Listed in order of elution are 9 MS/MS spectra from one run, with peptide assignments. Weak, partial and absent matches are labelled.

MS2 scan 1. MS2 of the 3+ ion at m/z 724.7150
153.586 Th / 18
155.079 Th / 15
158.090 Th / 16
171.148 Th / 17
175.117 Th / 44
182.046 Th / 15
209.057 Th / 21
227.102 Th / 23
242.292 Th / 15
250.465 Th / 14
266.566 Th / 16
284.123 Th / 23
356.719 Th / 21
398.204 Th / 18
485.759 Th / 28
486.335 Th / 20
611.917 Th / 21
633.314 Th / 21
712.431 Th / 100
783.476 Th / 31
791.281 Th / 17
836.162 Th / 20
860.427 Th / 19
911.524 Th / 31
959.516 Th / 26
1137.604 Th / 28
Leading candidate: no confident match

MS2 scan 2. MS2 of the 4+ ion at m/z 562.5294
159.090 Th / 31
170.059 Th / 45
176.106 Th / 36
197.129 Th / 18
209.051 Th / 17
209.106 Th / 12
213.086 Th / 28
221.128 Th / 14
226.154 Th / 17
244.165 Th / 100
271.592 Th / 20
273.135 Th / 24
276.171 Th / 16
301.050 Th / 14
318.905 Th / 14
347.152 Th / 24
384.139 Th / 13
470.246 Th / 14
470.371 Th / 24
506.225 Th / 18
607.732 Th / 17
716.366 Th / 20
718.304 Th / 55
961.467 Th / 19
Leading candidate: not identified

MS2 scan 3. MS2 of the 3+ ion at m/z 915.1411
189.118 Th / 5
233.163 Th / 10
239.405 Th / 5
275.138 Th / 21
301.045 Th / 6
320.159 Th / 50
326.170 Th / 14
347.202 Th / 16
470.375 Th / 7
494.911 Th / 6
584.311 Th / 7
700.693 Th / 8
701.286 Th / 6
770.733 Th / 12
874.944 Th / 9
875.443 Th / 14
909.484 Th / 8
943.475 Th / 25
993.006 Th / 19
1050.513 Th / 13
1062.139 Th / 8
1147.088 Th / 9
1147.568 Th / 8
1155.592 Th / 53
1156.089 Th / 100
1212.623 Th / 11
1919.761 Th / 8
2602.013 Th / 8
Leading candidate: no reliable match

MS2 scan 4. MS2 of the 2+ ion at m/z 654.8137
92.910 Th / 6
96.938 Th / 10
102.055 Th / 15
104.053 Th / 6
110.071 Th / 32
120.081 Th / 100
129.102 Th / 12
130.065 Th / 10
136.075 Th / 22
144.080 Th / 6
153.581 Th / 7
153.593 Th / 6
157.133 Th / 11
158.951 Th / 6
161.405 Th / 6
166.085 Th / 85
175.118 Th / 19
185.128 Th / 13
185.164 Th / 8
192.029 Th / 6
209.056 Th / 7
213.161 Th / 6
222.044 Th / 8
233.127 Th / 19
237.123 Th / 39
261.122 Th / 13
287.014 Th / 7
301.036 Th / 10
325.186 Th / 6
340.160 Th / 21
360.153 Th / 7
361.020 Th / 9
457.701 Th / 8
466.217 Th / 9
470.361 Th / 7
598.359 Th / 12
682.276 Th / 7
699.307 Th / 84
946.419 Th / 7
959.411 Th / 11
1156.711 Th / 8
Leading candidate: no peptide assigned

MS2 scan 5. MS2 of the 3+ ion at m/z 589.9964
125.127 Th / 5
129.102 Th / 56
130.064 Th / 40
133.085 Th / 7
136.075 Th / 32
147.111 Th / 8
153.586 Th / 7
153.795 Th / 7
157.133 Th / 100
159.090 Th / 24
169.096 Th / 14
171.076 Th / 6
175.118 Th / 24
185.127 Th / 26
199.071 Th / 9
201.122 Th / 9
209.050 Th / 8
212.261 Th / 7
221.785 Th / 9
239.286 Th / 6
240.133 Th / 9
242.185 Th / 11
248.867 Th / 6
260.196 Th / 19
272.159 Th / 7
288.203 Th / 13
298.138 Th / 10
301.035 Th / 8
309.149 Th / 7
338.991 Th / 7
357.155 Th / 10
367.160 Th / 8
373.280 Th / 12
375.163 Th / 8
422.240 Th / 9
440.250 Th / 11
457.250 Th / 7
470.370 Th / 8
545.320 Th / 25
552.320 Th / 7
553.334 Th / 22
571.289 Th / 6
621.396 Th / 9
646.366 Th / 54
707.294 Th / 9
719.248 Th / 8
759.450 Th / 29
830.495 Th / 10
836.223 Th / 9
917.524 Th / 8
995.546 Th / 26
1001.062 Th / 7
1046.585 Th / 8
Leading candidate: unidentified

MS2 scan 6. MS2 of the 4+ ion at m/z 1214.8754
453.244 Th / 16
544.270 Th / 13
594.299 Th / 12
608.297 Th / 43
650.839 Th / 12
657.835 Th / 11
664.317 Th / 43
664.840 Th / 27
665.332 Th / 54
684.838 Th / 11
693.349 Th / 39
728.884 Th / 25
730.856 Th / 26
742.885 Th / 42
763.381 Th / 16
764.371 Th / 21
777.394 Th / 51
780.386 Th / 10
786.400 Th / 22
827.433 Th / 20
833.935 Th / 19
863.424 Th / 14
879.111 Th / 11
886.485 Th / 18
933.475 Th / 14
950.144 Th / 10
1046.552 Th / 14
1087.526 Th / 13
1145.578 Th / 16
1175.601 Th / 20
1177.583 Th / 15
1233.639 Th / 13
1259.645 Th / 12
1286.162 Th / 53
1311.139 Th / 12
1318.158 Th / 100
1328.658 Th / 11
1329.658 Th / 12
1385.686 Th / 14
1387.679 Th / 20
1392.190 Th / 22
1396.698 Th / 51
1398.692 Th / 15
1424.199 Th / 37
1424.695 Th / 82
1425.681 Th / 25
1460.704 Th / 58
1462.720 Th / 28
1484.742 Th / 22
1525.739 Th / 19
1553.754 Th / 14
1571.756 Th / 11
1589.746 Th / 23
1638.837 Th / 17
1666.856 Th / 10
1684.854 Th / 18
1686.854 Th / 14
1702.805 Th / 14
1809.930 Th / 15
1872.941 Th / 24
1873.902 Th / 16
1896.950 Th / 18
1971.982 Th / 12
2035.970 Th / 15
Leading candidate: none found

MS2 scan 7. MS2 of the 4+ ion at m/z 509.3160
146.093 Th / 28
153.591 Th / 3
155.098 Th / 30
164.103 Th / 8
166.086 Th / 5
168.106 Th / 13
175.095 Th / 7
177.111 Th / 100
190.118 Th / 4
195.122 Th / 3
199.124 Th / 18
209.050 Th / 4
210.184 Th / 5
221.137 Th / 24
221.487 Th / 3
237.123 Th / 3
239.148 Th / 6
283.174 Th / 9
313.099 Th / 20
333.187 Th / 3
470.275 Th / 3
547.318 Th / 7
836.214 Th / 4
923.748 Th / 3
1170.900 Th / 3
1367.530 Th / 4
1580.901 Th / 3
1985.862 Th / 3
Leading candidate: unidentified

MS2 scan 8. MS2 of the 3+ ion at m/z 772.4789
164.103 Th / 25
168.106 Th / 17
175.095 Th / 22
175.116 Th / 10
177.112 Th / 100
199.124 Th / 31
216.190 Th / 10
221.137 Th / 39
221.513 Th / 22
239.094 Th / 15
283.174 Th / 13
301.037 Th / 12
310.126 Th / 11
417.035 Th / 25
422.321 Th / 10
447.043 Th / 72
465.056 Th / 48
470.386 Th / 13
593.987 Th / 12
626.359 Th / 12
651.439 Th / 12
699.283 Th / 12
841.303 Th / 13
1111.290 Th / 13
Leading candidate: no confident match

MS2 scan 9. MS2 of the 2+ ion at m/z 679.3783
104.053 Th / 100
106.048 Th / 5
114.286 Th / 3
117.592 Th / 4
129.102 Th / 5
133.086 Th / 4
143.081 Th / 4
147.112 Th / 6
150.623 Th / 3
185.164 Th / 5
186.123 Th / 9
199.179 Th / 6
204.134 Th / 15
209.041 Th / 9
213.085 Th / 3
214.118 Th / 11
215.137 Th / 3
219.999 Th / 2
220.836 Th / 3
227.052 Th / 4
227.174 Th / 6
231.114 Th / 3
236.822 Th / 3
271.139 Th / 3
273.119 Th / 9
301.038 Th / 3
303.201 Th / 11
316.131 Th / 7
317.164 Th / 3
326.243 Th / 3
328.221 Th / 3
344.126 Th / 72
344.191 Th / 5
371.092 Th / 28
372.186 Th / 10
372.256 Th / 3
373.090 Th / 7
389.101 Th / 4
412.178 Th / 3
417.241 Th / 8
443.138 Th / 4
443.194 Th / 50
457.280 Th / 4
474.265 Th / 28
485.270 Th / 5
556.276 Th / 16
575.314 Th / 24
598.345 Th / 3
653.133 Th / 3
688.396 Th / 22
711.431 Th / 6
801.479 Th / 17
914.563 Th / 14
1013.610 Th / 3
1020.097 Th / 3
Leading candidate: not identified
Seems to contain ions of: AAAMVLIITGNVGK, 2+, precursor 679.39. Ions: b_2 = 143.081; y_1 = 147.112; y_2 = 204.134; b_3 = 214.118; y_3 = 303.201; y_5 = 474.265; y_6 = 575.314; y_7 = 688.396; y_8 = 801.479; y_9 = 914.563

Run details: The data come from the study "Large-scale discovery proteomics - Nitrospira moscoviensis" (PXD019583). The sample was prepared from Nitrospira moscoviensis. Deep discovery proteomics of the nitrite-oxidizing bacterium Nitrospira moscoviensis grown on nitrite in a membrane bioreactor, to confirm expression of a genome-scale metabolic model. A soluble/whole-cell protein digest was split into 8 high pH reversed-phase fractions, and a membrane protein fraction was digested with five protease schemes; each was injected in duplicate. Recorded for this sample: run type: fraction series; strain: M-1; genome: NZ_CP011801.1; material: cells; medium: NOB mineral salts medium with nitrite; setting: membrane bioreactor, steady state; extract: soluble protein fraction, high pH reversed-phase fractionated; fraction: high pH fraction 8. The protease used was trypsin. MS/MS acquired on Q Exactive.